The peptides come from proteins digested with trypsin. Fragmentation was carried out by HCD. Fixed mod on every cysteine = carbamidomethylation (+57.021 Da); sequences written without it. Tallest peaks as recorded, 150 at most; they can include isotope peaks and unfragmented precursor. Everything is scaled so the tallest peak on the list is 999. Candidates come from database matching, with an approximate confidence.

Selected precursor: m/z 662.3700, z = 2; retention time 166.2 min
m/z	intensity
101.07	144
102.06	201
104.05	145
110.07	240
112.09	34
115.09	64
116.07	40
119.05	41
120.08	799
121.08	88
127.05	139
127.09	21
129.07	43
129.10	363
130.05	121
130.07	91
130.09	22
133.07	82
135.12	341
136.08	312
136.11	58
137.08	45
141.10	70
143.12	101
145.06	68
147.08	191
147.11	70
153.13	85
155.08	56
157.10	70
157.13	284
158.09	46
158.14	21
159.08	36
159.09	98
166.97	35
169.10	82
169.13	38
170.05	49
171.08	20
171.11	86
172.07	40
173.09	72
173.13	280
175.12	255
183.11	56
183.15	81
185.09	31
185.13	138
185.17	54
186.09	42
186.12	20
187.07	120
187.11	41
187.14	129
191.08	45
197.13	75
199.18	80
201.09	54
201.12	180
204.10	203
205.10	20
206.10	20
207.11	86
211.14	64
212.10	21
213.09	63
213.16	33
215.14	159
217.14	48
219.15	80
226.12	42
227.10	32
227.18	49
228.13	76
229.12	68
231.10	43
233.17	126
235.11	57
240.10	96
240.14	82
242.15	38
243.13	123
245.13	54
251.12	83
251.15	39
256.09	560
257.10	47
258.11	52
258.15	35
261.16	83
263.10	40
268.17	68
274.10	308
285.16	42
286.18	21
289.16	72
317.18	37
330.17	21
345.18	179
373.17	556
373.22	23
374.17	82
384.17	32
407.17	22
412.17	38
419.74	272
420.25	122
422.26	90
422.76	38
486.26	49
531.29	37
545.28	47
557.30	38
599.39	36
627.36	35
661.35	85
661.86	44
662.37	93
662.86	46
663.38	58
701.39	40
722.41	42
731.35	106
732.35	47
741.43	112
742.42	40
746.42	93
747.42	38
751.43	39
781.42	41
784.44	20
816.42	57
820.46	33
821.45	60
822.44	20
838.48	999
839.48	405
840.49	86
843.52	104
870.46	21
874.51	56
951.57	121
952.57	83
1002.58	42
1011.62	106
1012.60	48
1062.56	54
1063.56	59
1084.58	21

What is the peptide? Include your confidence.
[Carbamyl]-TEVIPPLIENR 0.99

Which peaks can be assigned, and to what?
imm E (102.06); imm R-NH3 (112.09); b1 (145.06); y1-NH3 (158.09); y1 (175.12); b2-H2O (256.09); b2-H2O M+1 (257.10); b2 (274.10); y2 (289.16); a3 (345.18); b3 (373.17); b3 M+1 (374.17); y7++ (419.74); y7++ M+1 (420.25); b4 (486.26); y4 (531.29); p++ (662.37); p++ M+1 (662.86); y6 (741.43); y7-H2O (820.46); y7-NH3 (821.45); y7 (838.48); y7 M+1 (839.48); y8 (951.57); y8 M+1 (952.57)

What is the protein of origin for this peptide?
Apolipoprotein B-100 (APOB, P04114), residues 950 to 960.

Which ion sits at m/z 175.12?
mz=175.12; ion=y1; description=the last residue (R), charge 1+